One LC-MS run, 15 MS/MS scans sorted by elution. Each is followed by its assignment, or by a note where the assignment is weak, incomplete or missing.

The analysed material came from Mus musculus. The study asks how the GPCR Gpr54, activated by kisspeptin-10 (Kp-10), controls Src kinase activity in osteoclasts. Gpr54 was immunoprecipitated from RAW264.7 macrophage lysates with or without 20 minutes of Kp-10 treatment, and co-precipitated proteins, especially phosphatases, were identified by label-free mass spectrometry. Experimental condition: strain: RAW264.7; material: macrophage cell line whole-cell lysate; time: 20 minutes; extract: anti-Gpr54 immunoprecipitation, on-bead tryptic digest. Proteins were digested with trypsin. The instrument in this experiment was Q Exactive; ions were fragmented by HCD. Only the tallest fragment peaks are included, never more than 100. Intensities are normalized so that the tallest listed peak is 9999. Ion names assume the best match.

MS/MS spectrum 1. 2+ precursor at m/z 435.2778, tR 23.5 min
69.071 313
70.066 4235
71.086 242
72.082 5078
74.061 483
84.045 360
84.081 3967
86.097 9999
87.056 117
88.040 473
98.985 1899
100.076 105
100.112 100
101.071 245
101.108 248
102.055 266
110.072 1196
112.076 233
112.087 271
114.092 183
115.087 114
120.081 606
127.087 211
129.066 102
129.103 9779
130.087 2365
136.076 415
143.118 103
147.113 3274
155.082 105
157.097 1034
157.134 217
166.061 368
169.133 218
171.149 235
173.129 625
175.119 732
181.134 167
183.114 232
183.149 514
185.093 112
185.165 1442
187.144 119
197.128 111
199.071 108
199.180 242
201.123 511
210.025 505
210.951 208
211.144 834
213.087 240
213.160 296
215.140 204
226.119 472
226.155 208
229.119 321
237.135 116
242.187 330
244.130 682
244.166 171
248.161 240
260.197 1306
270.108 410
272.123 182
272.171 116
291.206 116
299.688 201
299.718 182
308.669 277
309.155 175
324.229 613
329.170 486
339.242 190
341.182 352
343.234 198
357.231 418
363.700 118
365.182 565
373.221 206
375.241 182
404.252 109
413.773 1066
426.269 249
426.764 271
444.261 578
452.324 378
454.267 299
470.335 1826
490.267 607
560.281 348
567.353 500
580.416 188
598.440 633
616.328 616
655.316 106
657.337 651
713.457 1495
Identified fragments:
147.113 y1
260.197 y2
470.335 y4
299.718 y5^2
713.457 y6
357.231 y6^2
157.097 b1
272.123 b2
130.087 y1-NH3
242.187 y2-H2O
452.324 y4-H2O
291.206 y5-NH3^2
129.103 a1
244.130 a2
426.269 precursor-H2O^2
426.764 precursor-NH3^2
183.149 int. PI-CO
211.144 int. PI
226.155 int. KP
324.229 int. PIL
339.242 int. KPI
341.182 int. DKP
454.267 int. DKPI
70.066 immonium P
84.081 immonium K-NH3
86.097 immonium L/I
88.040 immonium D
101.108 immonium K
Suggested sequence: (+43.01)-IDKPILK
Est. probability: 85%
Alternative assignments: none
Modifications: carbamylation on the N-terminus; Precursor mass error: +3.3 ppm; Precursor neutral mass: 868.541 Da

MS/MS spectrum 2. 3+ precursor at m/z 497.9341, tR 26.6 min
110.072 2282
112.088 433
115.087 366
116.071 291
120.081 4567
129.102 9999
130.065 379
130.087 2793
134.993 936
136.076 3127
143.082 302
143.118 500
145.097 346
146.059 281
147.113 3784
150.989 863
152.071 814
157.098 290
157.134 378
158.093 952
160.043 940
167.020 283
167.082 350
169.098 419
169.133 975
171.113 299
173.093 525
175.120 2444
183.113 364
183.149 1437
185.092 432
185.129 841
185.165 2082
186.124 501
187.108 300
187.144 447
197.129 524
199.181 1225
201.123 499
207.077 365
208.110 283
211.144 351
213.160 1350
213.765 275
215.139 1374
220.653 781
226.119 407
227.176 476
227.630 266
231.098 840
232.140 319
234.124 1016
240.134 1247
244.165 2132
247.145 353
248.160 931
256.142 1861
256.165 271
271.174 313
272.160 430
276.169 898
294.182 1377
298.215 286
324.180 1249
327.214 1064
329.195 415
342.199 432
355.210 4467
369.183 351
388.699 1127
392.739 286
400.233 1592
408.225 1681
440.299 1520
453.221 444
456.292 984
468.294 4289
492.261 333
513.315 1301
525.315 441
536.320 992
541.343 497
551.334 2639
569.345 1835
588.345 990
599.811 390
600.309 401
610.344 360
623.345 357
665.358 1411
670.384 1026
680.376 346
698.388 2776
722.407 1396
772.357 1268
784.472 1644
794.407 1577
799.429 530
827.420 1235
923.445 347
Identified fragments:
147.113 y1
294.182 y2
408.225 y3
536.320 y4
665.358 y5
794.407 y6
923.445 y7
256.142 b2
355.210 b3
468.294 b4
569.345 b5
698.388 b6
827.420 b7
599.811 b10^2
129.102 y1-H2O
130.087 y1-NH3
324.180 y5-H2O^2
388.699 y6-H2O^2
453.221 y7-H2O^2
551.334 b5-H2O
276.169 b5-H2O^2
680.376 b6-H2O
327.214 a3
440.299 a4
799.429 a7
492.261 precursor-NH3^3
112.088 immonium R-NH3
120.081 immonium F
600.309 b10^2 M+1
Suggested sequence: (+27.99)-ARVITEEEKNFK
Est. probability: 85%
Alternative assignments: none
Modifications: formylation on the N-terminus; Precursor mass error: +5.1 ppm; Precursor neutral mass: 1490.780 Da

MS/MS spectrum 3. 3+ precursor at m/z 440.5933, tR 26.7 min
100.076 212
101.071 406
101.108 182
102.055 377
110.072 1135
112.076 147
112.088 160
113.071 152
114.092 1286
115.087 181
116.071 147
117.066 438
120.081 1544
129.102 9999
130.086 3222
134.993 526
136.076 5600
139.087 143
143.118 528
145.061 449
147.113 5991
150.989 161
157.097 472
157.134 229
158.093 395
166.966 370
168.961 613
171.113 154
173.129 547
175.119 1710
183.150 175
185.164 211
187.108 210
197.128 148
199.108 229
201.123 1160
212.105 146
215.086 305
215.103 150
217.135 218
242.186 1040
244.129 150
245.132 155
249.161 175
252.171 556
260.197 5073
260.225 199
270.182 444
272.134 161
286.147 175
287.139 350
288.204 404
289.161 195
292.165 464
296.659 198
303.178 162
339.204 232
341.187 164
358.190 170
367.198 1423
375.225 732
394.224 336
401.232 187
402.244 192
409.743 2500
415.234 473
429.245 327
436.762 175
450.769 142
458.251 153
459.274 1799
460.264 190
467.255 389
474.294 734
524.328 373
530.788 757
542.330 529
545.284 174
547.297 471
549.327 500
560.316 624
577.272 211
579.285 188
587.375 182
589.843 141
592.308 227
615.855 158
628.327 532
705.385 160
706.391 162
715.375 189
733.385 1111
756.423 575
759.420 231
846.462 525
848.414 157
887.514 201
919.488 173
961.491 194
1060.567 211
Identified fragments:
147.113 y1
260.197 y2
375.225 y3
474.294 y4
587.375 y5
759.420 y7
887.514 y8
589.843 y10^2
733.385 b6
367.198 b6^2
846.462 b7
1060.567 b9
530.788 b9^2
129.102 y1-H2O
130.086 y1-NH3
242.186 y2-H2O
287.139 b2-H2O
415.234 b3-H2O
715.375 b6-H2O
358.190 b6-H2O^2
114.092 a1
187.108 int. VD-CO
215.103 int. VD
292.165 int. YK
429.245 int. KKGD
101.108 immonium K
136.076 immonium Y
Suggested sequence: (+27.99)-IYKKGDIVDIK
Est. probability: 85%
Alternative assignments: none
Modifications: formylation on the N-terminus; Precursor mass error: +6.4 ppm; Precursor neutral mass: 1318.758 Da

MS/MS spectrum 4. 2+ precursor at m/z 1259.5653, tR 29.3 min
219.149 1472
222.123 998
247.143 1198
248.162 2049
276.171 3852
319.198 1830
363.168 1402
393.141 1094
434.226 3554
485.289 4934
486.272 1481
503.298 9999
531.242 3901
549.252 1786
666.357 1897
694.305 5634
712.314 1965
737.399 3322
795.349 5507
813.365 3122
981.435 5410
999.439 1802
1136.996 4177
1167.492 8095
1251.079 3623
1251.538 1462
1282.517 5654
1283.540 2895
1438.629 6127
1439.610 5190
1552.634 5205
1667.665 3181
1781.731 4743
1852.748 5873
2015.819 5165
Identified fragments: none made
Suggested sequence: unassigned
Precursor neutral mass: 2517.116 Da

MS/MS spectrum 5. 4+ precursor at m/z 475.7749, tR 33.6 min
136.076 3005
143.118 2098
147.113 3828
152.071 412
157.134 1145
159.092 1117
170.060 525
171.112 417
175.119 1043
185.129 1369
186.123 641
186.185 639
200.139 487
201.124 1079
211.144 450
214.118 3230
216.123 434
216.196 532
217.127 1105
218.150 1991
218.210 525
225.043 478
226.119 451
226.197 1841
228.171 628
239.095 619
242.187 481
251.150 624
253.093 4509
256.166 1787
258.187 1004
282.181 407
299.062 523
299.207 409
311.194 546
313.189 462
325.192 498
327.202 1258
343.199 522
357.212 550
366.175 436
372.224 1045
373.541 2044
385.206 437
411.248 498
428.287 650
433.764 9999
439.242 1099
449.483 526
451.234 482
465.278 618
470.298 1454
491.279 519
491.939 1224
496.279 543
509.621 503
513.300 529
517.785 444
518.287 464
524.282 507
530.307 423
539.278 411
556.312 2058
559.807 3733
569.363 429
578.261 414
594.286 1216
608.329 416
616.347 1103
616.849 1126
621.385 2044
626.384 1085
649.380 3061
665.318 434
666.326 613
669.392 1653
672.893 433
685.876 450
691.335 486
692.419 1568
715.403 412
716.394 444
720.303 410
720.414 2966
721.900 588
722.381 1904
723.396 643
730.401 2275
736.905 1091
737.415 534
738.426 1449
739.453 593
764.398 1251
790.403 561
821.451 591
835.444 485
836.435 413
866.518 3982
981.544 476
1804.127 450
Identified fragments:
147.113 y1
218.150 y2
428.287 y4
866.518 y9
433.764 y9^2
981.544 y10
491.279 y10^2
559.807 y11^2
373.541 y11^3
616.347 y12^2
672.893 y13^2
730.401 y14^2
214.118 b2
313.189 b3
556.312 b5
669.392 b6
517.785 b9^2
736.905 b14^2
200.139 y2-H2O
201.124 y2-NH3
721.900 y14-NH3^2
539.278 b5-NH3
186.123 a2
226.119 int. GAP
282.181 int. APL
343.199 int. VKD
357.212 int. KDI
366.175 int. IHD
439.242 int. PGRGA
470.298 int. KDII
518.287 b9^2 M+1
616.849 y12^2 M+1
Suggested sequence: (+43.01)-GIVKDIIHDPGRGAPLAK
Est. probability: 85%
Alternative assignments: none
Modifications: carbamylation on the N-terminus; Precursor mass error: +0.8 ppm; Precursor neutral mass: 1899.070 Da

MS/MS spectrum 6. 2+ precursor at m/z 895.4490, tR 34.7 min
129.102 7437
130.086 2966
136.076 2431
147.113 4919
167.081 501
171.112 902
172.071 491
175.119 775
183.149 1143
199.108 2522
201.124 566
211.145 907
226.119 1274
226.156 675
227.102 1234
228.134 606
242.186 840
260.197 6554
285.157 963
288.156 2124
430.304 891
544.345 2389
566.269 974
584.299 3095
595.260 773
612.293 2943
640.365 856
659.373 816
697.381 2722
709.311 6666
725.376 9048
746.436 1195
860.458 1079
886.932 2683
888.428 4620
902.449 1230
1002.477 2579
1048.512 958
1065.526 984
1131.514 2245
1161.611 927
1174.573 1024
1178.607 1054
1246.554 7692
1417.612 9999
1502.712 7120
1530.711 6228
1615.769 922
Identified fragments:
147.113 y1
260.197 y2
430.304 y4
544.345 y5
659.373 y6
902.449 y8
1065.526 y9
1178.607 y10
612.293 b5
725.376 b6
888.428 b7
1002.477 b8
1131.514 b9
566.269 b9^2
1246.554 b10
1417.612 b12
709.311 b12^2
1530.711 b13
129.102 y1-H2O
130.086 y1-NH3
242.186 y2-H2O
595.260 b5-NH3
584.299 a5
697.381 a6
1502.712 a13
886.932 precursor-NH3^2
171.112 int. GI
172.071 int. NG
285.157 int. NGI
136.076 immonium Y
Suggested sequence: (+27.99)-RGPC(+57.02)IIYNEDNGIIK
Est. probability: 85%
Alternative assignments: none
Modifications: formylation on the N-terminus and carbamidomethylation on C4; Precursor mass error: +0.3 ppm; Precursor neutral mass: 1788.883 Da

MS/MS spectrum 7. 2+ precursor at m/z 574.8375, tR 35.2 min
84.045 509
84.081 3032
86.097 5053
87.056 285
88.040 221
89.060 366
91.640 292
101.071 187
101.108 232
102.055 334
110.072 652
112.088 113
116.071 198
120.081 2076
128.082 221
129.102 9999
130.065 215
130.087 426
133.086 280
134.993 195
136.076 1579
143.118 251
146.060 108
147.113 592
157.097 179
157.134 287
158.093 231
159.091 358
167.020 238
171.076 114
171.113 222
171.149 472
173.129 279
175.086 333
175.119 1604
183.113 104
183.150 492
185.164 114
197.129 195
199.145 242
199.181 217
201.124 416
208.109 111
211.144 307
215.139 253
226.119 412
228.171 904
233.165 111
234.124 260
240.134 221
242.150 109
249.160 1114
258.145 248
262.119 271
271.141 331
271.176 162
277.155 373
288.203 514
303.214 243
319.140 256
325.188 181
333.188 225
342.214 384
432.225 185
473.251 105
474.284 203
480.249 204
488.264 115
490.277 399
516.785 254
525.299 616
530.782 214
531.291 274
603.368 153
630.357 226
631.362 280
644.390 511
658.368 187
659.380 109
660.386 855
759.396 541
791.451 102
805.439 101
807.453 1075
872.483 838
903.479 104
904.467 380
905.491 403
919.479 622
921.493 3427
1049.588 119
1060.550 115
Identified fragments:
175.119 y1
288.203 y2
490.277 y3
660.386 y5
807.453 y6
921.493 y7
1049.588 y8
525.299 y8^2
228.171 b2
342.214 b3
158.093 y1-NH3
271.176 y2-NH3
473.251 y3-NH3
904.467 y7-NH3
516.785 y8-NH3^2
211.144 b2-NH3
325.188 b3-NH3
319.140 int. NFG
432.225 int. NFGI
84.081 immonium K-NH3
86.097 immonium L/I
87.056 immonium N
101.108 immonium K
112.088 immonium R-NH3
120.081 immonium F
159.091 immonium W
Suggested sequence: VKNFGIW(+15.99)LR
Est. probability: 75%
Alternative assignments: none
Precursor neutral mass: 1147.660 Da

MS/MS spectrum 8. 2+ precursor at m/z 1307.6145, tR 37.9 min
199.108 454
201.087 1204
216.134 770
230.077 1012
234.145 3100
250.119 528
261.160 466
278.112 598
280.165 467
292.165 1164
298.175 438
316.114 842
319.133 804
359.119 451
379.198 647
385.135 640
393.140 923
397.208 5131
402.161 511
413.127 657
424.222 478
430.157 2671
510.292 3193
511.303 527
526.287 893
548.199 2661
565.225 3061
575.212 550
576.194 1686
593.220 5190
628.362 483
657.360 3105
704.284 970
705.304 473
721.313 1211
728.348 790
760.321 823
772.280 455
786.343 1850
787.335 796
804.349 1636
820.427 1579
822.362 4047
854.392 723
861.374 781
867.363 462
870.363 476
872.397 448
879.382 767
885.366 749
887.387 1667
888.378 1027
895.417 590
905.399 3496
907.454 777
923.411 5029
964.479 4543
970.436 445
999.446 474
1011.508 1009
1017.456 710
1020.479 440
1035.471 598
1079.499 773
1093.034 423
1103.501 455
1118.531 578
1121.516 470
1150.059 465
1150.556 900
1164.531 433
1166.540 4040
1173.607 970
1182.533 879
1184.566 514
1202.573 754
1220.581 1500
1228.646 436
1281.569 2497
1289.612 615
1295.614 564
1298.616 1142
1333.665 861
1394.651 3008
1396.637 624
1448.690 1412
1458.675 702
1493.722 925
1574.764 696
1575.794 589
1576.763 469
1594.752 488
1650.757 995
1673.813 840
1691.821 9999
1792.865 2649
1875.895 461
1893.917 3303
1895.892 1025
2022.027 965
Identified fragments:
424.222 y3
201.087 b2
316.114 b3
430.157 b4
593.220 b5
721.313 b6
822.362 b7
923.411 b8
413.127 b4-NH3
575.212 b5-H2O
576.194 b5-NH3
704.284 b6-NH3
804.349 b7-H2O
905.399 b8-H2O
402.161 a4
565.225 a5
895.417 a8
359.119 int. EDN
393.140 int. DNY
Suggested sequence: AEDNYKTTPAVLDSDGSYFLYNK with an M+3 precursor
Est. probability: 75%
Alternative assignments: AEDNYKTTPAVLDSDGSYFLYN(+0.98)K with an M+2 precursor (confidence 15%)
Precursor neutral mass: 2613.214 Da (M+3 peak)

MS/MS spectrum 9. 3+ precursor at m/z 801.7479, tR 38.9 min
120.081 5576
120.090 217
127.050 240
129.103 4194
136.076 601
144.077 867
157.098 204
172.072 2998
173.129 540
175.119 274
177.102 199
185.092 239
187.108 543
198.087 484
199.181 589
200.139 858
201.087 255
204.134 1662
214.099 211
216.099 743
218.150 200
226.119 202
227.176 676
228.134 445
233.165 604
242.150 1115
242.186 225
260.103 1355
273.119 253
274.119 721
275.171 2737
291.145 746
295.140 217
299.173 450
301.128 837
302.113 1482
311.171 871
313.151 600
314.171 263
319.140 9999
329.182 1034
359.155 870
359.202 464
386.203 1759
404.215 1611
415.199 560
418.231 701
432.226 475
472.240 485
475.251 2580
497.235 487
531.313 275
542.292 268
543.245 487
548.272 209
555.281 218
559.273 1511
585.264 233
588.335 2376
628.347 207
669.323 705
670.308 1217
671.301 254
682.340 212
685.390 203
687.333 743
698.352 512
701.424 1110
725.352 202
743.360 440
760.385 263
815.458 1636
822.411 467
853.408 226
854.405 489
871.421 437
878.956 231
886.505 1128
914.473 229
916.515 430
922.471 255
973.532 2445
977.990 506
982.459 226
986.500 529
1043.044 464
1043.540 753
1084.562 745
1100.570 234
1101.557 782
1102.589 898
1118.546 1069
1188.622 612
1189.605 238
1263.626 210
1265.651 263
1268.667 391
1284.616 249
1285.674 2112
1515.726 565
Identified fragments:
218.150 y2
404.215 y3
475.251 y4
588.335 y5
701.424 y6
815.458 y7
886.505 y8
973.532 y9
1188.622 y11
1285.674 y12
1515.726 y14
822.411 y15^2
878.956 y16^2
922.471 y17^2
986.500 y18^2
1043.044 y19^2
172.072 b2
319.140 b3
432.226 b4
1118.546 b10
129.103 y1-H2O
200.139 y2-H2O
386.203 y3-H2O
1084.562 y10-NH3
542.292 y10-H2O^2
977.990 y18-NH3^2
301.128 b3-H2O
302.113 b3-NH3
415.199 b4-NH3
1284.616 b12-H2O
144.077 a2
291.145 a3
157.098 int. PS-CO
185.092 int. PS
198.087 int. QS-H2O
199.181 int. LL-CO
216.099 int. QS
227.176 int. LL
228.134 int. NL
242.150 int. IQ
242.186 int. LK
273.119 int. SAN
295.140 int. PSQ-H2O
299.173 int. ANL
311.171 int. IQS-H2O
313.151 int. PSQ
329.182 int. IQS
359.155 int. KDD
472.240 int. LKDD
585.264 int. PSQSAN
120.081 immonium F
1043.540 y19^2 M+1
Suggested sequence: NGFIQSLKDDPSQSANLLAE(+57.02)AK
Est. probability: 40%
Alternative assignments: NGFIQSLKDDPSQSANLLAEAK(+57.02) (confidence 35%)
Precursor neutral mass: 2402.222 Da

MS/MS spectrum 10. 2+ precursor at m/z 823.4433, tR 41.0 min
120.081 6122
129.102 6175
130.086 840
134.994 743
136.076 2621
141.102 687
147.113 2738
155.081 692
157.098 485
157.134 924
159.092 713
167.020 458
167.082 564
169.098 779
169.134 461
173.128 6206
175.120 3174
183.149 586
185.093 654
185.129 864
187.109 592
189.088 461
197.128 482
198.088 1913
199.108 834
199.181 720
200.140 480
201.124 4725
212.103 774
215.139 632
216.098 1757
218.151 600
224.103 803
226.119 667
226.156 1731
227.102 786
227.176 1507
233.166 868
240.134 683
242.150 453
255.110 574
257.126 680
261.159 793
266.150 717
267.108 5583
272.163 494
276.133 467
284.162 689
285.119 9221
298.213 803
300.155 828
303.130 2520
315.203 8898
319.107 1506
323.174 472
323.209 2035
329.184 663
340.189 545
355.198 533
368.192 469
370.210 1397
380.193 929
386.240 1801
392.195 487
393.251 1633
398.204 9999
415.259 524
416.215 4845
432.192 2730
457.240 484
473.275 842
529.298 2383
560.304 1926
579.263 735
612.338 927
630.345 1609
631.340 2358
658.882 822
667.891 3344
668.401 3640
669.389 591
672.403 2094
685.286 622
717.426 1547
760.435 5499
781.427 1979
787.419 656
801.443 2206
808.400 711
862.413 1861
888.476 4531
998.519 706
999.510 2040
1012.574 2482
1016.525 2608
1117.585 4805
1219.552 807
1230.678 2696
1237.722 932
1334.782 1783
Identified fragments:
147.113 y1
218.151 y2
315.203 y3
386.240 y4
473.275 y5
560.304 y6
631.340 y7
801.443 y9
888.476 y10
1117.585 y12
1230.678 y13
216.098 b2
303.130 b3
416.215 b4
529.298 b5
630.345 b6
129.102 y1-H2O
130.086 y1-NH3
200.140 y2-H2O
201.124 y2-NH3
999.510 y11-NH3
198.088 b2-H2O
285.119 b3-H2O
398.204 b4-H2O
612.338 b6-H2O
998.519 b10-NH3
141.102 int. AP-CO
157.134 int. LA-CO
169.098 int. AP
185.129 int. LA
189.088 int. TS
197.128 int. LT-H2O
199.181 int. LL-CO
215.139 int. LT
227.176 int. LL
240.134 int. APA
242.150 int. GLA
272.163 int. LAS
329.184 int. SGLA
415.259 int. TSLL
Suggested sequence: (+43.01)-ATSLLTQSGLASSAPAK
Est. probability: 90%
Alternative assignments: none
Modifications: carbamylation on the N-terminus; Precursor mass error: +2.3 ppm; Precursor neutral mass: 1644.872 Da

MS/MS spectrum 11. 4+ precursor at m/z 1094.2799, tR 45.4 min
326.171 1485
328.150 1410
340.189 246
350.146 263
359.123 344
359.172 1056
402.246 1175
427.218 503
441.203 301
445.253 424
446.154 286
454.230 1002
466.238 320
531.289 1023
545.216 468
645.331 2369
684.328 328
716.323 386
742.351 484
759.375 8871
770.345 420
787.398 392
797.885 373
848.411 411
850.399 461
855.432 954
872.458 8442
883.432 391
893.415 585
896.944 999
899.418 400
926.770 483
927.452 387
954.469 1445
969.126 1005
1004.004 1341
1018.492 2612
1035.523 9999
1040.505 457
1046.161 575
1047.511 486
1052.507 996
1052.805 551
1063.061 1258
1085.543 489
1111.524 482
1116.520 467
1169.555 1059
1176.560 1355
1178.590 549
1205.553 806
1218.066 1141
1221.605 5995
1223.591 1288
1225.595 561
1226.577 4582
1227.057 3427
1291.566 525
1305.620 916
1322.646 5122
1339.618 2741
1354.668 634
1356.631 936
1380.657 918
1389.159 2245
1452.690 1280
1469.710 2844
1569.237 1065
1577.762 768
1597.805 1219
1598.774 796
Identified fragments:
402.246 y3
531.289 y4
645.331 y5
759.375 y6
872.458 y7
1035.523 y8
1221.605 y9
1322.646 y10
1469.710 y11
1597.805 y12
797.885 b14^2
896.944 b16^2
954.469 b17^2
1004.004 b18^2
1047.511 b19^2
1111.524 b20^2
1226.577 b22^2
1339.618 b24^2
1389.159 b25^2
742.351 y6-NH3
855.432 y7-NH3
1018.492 y8-NH3
1305.620 y10-NH3
1452.690 y11-NH3
1218.066 b22-NH3^2
1380.657 b25-NH3^2
326.171 int. PEV
328.150 int. TPE
359.123 int. QDD
427.218 int. TPEV
446.154 int. SQDD
454.230 int. PEVQ
Suggested sequence: DTLMISRTPEVTC(+47.98)VVVDVSQDDPEVQFTWYINNEQVR
Est. probability: 70%
Alternative assignments: none
Precursor neutral mass: 4373.090 Da

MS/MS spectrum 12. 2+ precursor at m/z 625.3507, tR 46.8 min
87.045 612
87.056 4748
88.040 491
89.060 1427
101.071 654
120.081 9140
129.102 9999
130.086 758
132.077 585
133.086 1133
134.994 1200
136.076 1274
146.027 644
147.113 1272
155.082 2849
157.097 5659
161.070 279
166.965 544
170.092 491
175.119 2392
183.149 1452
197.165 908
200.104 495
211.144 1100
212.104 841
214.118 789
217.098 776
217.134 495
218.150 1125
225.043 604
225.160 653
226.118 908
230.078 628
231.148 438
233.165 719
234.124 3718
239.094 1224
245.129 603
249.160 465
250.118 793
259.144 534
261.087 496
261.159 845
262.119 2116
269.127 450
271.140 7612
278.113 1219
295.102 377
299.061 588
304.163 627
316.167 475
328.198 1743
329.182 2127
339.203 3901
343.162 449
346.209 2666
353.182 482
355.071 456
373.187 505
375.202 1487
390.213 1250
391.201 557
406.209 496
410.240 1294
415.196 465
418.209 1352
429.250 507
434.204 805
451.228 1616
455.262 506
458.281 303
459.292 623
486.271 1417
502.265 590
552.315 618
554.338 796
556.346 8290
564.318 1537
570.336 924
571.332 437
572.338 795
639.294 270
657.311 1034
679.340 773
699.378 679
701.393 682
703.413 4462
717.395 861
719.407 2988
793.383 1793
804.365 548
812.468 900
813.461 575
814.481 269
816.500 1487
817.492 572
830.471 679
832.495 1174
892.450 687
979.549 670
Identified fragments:
147.113 y1
218.150 y2
346.209 y3
459.292 y4
572.338 y5
719.407 y6
832.495 y7
157.097 b2
271.140 b3
418.209 b4
130.086 y1-NH3
328.198 y3-H2O
329.182 y3-NH3
129.102 a2
390.213 a4
375.202 int. NFL
502.265 int. FP(+15.99)IQ
87.056 immonium N
101.071 immonium Q
120.081 immonium F
Suggested sequence: GVNFLFP(+15.99)IQAK
Est. probability: 50%
Alternative assignments: none
Precursor neutral mass: 1248.687 Da

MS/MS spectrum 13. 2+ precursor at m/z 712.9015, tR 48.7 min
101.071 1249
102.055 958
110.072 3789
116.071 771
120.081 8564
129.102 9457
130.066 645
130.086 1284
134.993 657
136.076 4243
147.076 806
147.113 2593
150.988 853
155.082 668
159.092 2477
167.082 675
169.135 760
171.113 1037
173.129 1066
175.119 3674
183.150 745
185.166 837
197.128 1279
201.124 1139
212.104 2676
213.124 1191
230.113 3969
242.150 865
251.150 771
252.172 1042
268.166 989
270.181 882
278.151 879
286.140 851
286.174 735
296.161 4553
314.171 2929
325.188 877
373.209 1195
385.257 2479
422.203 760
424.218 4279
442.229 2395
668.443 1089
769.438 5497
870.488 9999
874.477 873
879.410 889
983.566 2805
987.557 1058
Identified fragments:
175.119 y1
385.257 y3
769.438 y7
870.488 y8
983.566 y9
213.124 b2
314.171 b3
442.229 b4
296.161 b3-H2O
424.218 b4-H2O
286.174 a3
101.071 immonium Q
Suggested sequence: (+27.99)-LATQLTGPVMPIR
Est. probability: 90%
Alternative assignments: none
Modifications: formylation on the N-terminus; Precursor mass error: +1.9 ppm; Precursor neutral mass: 1423.788 Da

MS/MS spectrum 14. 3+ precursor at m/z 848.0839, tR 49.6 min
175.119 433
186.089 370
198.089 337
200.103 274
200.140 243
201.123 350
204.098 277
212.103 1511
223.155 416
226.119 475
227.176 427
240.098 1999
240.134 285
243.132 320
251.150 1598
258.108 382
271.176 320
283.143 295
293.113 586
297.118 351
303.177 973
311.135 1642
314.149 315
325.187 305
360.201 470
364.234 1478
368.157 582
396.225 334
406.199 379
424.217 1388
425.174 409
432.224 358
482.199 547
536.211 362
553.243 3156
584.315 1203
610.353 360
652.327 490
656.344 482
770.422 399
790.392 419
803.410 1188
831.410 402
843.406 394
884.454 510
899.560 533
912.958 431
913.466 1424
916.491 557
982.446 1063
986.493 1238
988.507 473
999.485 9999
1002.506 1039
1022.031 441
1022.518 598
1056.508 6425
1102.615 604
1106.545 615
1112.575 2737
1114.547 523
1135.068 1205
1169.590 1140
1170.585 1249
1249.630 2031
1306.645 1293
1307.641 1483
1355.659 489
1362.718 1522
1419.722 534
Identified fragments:
175.119 y1
303.177 y2
432.224 y3
999.485 y8
1112.575 y9
1249.630 y10
1362.718 y11
912.958 y14^2
986.493 y15^2
1022.031 y16^2
258.108 b2
982.446 y8-NH3
240.098 b2-H2O
368.157 b3-H2O
482.199 b4-H2O
553.243 b5-H2O
186.089 int. NA
212.103 int. PN
223.155 int. LH-CO
227.176 int. IL
251.150 int. LH
314.149 int. QNA
325.187 int. LPN
364.234 int. ILH
Suggested sequence: EQQNAFYE(+57.02)ILHLPNLNEEQR
Est. probability: 50%
Alternative assignments: EQQNAFYEILH(+57.02)LPNLNEEQR (confidence 10%); EQQNAFYEILHLPNLNE(+57.02)EQR (confidence 5%)
Precursor neutral mass: 2541.230 Da

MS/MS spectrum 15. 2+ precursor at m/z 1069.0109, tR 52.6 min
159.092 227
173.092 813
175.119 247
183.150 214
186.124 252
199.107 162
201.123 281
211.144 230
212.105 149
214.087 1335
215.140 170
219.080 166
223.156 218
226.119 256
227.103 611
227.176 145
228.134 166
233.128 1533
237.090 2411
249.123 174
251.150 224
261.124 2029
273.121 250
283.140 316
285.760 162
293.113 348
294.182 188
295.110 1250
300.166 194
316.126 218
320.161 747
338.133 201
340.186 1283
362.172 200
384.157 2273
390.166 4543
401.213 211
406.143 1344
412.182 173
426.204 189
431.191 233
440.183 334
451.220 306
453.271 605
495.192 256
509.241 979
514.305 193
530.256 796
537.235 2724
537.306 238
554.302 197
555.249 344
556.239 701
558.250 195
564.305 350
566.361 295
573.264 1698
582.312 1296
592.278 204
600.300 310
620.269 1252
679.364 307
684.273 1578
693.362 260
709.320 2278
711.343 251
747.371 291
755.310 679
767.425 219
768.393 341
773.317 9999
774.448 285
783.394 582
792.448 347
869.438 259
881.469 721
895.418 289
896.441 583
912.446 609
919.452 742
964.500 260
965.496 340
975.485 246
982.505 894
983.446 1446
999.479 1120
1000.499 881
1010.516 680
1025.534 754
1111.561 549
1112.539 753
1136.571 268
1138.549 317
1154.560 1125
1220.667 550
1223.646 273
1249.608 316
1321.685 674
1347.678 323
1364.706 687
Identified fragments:
237.090 y2
384.157 y3
773.317 y6
983.446 y8
316.126 b3
573.264 b5
912.446 b8
1025.534 b9
1154.560 b10
1364.706 b12
173.092 y2-CH4SO
219.080 y2-H2O
320.161 y3-CH4SO
495.192 y4-H2O
709.320 y6-CH4SO
755.310 y6-H2O
919.452 y8-CH4SO
426.204 b4-H2O
555.249 b5-H2O
556.239 b5-NH3
895.418 b8-NH3
1136.571 b10-H2O
1347.678 b12-NH3
300.166 int. NGK
340.186 int. PEL
390.166 int. PYE
440.183 int. YEF
453.271 int. PELL
537.235 int. PYEF
582.312 int. PELLE
600.300 int. PIPYE
679.364 int. PELLEP
684.273 int. PYEFM(+15.99)
747.371 int. PIPYEF
Suggested sequence: (+43.01)-TNGKEPELLEPIPYEFM(+15.99)A
Est. probability: 25%
Alternative assignments: TNGK(+43.01)EPELLEPIPYEFM(+15.99)A (confidence 10%)
Precursor neutral mass: 2136.007 Da